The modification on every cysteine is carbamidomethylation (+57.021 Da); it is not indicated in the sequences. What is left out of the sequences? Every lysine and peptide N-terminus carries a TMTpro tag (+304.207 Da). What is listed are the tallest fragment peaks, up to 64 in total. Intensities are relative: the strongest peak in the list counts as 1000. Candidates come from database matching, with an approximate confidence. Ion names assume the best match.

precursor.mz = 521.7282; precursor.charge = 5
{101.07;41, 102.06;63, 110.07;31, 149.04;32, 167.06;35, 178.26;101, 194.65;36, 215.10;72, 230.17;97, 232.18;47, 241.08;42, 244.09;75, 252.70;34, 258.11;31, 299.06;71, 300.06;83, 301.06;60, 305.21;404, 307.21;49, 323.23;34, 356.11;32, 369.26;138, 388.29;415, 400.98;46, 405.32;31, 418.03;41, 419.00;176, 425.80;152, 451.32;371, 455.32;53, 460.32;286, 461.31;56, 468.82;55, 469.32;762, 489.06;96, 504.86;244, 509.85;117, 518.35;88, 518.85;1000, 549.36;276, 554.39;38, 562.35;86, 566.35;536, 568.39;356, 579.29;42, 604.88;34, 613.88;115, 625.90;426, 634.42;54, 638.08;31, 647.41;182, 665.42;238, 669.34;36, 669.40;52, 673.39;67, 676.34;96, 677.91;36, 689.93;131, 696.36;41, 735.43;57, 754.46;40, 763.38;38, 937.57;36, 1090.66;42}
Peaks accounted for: 451.32 (y1 +K), 566.35 (y2 +D), 665.42 (y3 +V), 549.36 (y4 2+ +K), 613.88 (y5 2+ +E), 677.91 (y6 2+ +Q), 735.43 (y7 2+ +D), 369.26 (b1 2+ +K), 425.80 (b2 2+ +L), 469.32 (b3 2+ +S), 518.85 (b4 2+ +V), 568.39 (b5 2+ +V), 625.90 (b6 2+ +D), 689.93 (b7 2+ +Q), 754.46 (b8 2+ +E), 647.41 (b9 3+ +K), 604.88 (y5-H2O 2+), 669.40 (y6-NH3 2+), 460.32 (b3-H2O 2+), 509.85 (b4-H2O 2+), 215.10 (int VD), 244.09 (int DQ), 258.11 (int QE), 562.35 (int EK), 101.07 (Q immonium), 102.06 (E immonium), 305.21 (whole tag)
Likeliest peptide: KLSVVDQEKVDK
Confidence in the match: firm, 99%
Other candidates: n/a
Modified residues: only the fixed ones
Molecular formula: C92[13C]28H206N20[15N]8O33
Calculated monoisotopic mass: 2603.6004 Da
Mass error: +1.6 ppm
Intensity explained: 70%
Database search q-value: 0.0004
Protein match: Beta-enolase (Eno3, P21550)
Measured neutral mass: 2603.605 Da

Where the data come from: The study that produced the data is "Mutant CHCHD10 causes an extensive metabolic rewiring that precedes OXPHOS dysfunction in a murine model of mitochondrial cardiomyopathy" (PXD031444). Organism(s): Mus musculus. Sample conditions: material: heart. Protease for the digest: trypsin. Spectra were recorded on Orbitrap Fusion Lumos using HCD fragmentation.